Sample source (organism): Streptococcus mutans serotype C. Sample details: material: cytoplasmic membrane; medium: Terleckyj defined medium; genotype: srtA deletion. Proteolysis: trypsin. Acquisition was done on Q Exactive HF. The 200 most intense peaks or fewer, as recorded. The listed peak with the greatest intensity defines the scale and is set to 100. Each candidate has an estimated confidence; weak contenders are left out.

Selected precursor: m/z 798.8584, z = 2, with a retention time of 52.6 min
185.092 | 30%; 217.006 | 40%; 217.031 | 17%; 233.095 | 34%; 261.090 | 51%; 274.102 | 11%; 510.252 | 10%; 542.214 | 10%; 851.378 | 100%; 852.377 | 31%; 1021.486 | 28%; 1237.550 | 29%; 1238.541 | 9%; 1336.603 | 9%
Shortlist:
1. EMVSEGLPEDEAYK	90%
Monoisotopic mass: 1595.7025 Da | Explained intensity: 74% | Protein's organism: Streptococcus mutans
What each peak is: a2+ (233.095) | b2+ (261.090) | SEG internal (274.102) | y4+ (510.252) | y7+ (851.378) | y7+ 13C (852.377) | y9+ (1021.486) | y11+ (1237.550) | y12+ (1336.603)